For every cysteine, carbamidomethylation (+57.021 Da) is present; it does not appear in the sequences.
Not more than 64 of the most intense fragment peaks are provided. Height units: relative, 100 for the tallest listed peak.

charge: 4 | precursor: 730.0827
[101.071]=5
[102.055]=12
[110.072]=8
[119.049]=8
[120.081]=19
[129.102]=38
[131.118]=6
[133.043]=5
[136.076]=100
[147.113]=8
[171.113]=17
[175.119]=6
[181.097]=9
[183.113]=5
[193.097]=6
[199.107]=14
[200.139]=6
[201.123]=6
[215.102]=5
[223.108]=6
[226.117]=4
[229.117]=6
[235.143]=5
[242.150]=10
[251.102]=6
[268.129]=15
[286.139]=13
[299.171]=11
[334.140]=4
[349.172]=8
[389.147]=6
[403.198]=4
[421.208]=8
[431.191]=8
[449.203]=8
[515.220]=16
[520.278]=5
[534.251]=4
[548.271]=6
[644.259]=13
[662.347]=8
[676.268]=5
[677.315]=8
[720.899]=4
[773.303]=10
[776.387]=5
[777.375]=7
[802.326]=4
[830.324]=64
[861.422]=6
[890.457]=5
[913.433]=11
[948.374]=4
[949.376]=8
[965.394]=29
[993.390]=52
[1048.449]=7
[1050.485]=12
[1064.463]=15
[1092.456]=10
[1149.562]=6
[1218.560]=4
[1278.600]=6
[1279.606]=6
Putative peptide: RNEDEEGYVPTSYVEVCLDKNAKDS
How sure: very strong
Modified residues: only the fixed ones
Theoretical neutral mass: 2916.3083 Da
Share of listed intensity explained: 71%
Backbone bonds with an ion: 14 of 24
Protein: Formin-binding protein 1 (FNBP1, Q96RU3)
Species: Homo sapiens
Neutral mass: 2916.302 Da
Order not shown by the fragments: R1-D4, P10-V14, N21-A22, K23-S25
Interpreted peaks: E immonium = 102.055; C(cam) immonium = 133.043; Y immonium = 136.076; int PT-28 = 171.113; int PT-18 = 181.097; int PT = 199.107; int AK = 200.139; int VE-28 = 201.123; int SY-28 = 223.108; int VE = 229.117; int SY = 251.102; int PTS-18 = 268.129; int PTS = 286.139; y3 = 349.172; int EVC = 389.147; int EGYV = 449.203; b4 = 515.220; y5 = 534.251; int PTSYV = 548.271; b5 = 644.259; y6 = 662.347; int PTSYVE = 677.315; b6 = 773.303; y7 = 777.375; a7 = 802.326; b7 = 830.324; y8 = 890.457; y16^2 = 913.433; a8 = 965.394; b8 = 993.390; y9 = 1050.485; a9 = 1064.463; b9 = 1092.456; y10 = 1149.562; y11 = 1278.600; y11+i = 1279.606

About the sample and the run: The sample was obtained from Homo sapiens. The sample: material: peripheral blood mononuclear cells; treatment: inflammatory stimulation; extract: cytoplasmic protein fraction; method: Q Exactive, shotgun LC-MS/MS. For these spectra the fragmentation method was HCD.